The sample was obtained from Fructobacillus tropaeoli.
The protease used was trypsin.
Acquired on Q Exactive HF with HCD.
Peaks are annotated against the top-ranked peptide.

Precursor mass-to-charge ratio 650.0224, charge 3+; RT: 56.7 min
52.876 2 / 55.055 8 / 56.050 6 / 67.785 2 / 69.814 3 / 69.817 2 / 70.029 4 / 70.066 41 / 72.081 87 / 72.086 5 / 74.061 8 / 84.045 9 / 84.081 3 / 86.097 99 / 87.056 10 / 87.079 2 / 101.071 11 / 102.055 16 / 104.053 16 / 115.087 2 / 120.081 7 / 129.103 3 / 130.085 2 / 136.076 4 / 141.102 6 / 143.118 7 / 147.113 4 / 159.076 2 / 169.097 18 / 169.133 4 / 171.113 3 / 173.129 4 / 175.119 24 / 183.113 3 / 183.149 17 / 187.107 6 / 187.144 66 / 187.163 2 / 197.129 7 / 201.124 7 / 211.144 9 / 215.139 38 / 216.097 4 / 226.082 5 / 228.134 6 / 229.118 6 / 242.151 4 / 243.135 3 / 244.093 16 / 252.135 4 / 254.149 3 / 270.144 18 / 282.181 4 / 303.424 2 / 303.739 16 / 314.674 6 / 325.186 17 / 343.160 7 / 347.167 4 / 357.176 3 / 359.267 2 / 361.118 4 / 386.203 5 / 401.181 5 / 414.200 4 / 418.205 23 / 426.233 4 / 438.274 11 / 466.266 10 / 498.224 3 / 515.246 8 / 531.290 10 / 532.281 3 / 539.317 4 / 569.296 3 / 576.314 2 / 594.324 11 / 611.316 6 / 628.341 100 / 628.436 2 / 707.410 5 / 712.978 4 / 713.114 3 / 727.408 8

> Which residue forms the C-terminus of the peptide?
Arginine (R).

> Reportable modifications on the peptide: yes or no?
None to report.

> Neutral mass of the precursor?
A neutral mass of 1947.045 Da follows from (m/z − 1.00728) × 3.

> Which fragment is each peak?
70.066 (immonium P), 72.081 (immonium V), 74.061 (immonium T), 84.045 (immonium E-18), 86.097 (immonium L/I), 87.056 (immonium N), 101.071 (immonium Q), 102.055 (immonium E), 141.102 (a2), 143.118 (int. GL-28), 159.076 (int. TG), 169.097 (b2), 169.133 (int. PV-28), 171.113 (int. GL), 175.119 (y1), 183.149 (int. PL-28), 187.144 (int. IT-28), 197.129 (int. PV), 201.124 (int. EV-28), 211.144 (int. PL), 215.139 (int. IT), 216.097 (int. NE-28), 226.082 (int. NE-18), 228.134 (int. VQ), 229.118 (int. EV), 242.151 (a3), 244.093 (int. NE), 252.135 (b3-18), 270.144 (b3), 282.181 (int. PLA), 314.674 (y6^2), 325.186 (int. PVQ), 343.160 (int. NEV), 347.167 (y3), 357.176 (int. LNE), 386.203 (int. TGLN), 401.181 (y4-17), 414.200 (int. GLNE), 418.205 (y4), 426.233 (int. TPVQ), 438.274 (a5), 466.266 (b5), 531.290 (y5), 539.317 (int. PVQIT), 576.314 (b6-18), 594.324 (b6), 611.316 (y6-17), 628.341 (y6), 707.410 (b7), 727.408 (y7)

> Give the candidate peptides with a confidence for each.
* PATPVQITGLNEVPLAGDR (confidence 99%)